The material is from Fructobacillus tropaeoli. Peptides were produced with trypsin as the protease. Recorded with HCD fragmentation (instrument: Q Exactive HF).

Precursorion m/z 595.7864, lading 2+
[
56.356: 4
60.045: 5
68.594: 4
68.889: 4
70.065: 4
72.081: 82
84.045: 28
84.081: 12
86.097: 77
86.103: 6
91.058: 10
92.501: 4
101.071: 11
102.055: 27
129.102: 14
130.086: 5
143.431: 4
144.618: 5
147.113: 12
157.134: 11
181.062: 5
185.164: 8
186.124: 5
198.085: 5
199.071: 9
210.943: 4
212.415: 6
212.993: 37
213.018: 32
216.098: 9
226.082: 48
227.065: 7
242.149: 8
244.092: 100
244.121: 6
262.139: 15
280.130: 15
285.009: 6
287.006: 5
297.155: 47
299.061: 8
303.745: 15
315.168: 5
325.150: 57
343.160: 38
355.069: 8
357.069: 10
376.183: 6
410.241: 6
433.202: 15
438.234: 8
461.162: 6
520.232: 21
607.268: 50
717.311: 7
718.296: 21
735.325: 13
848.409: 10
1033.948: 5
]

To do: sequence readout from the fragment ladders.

Converting the precursor at m/z 595.7864 (2+) to neutral mass gives 1189.558 Da.

y series | from C-terminus | start H2O + H+ (19.018):
y1 147.113: +128.095 = K
y2 262.139: +115.026 = D
y3 376.183: +114.044 = N
y4 433.202: +57.019 = G
y5 520.232: +87.030 = S
y6 607.268: +87.036 = S
y7 735.325: +128.057 = Q
y8 848.409: +113.084 = L/I
Taking the last y ion from MH+ leaves 342.16 = residues left unassigned

b ions: N-terminus first, starting mass one proton (1.007):
b2 244.092: +243.085 = a gap consistent with D + Q, or E + N, or G + W
b3 343.160: +99.068 = V

Putting the steps together: [243.085 Da]VLQSSGNDK. This is not a full sequence. L stands for leucine or isoleucine, which have the same mass.

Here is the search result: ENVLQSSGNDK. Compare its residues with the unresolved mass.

Gap 243.085 -> EN (243.086)
Total: 1189.557 Da calculated, 1189.558 Da from the precursor.

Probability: 0.99
Matched peaks:
m/z 60.045: imm(S)
m/z 72.081: imm(V)
m/z 84.045: imm(E-18)
m/z 84.081: imm(K-17)
m/z 86.097: imm(L/I)
m/z 101.071: imm(Q)
m/z 102.055: a1
m/z 129.102: y1-18
m/z 130.086: y1-17
m/z 147.113: y1
m/z 216.098: a2
m/z 226.082: b2-18
m/z 227.065: b2-17
m/z 242.149: int LQ
m/z 244.092: b2
m/z 262.139: y2
m/z 315.168: a3
m/z 325.150: b3-18
m/z 343.160: b3
m/z 376.183: y3
m/z 433.202: y4
m/z 438.234: b4-18
m/z 520.232: y5
m/z 607.268: y6
m/z 717.311: y7-18
m/z 718.296: y7-17
m/z 735.325: y7
m/z 848.409: y8